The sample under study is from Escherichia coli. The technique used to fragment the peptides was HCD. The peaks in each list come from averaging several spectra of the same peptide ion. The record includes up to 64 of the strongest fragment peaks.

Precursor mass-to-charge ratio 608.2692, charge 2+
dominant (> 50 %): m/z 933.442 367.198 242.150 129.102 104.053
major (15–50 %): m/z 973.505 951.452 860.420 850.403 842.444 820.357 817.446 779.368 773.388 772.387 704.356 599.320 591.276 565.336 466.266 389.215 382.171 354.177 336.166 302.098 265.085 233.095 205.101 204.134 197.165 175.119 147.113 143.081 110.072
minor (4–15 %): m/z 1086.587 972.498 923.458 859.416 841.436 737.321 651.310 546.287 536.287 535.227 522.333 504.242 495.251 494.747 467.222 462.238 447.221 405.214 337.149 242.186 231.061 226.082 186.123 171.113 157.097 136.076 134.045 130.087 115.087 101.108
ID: IGEVHDGAATMD (prob. 0.99)
PTMs: none
Molecular formula: C49H78N14O20S
Calculated monoisotopic mass: 1214.5238 Da
Cleavages seen: 7 of 11
Protein: Elongation factor G (fusA, P0A6M8)
Taxon: Escherichia coli
Ions assigned: 104.053 -> Imm-M, 110.072 -> Imm-H, 134.045 -> y1, 171.113 -> b2, 265.085 -> y2, 467.222 -> b10-H2O^2, 536.287 -> b5, 651.310 -> b6, 779.368 -> b8, 850.403 -> b9, 923.458 -> a10, 933.442 -> b10-H2O, 951.452 -> b10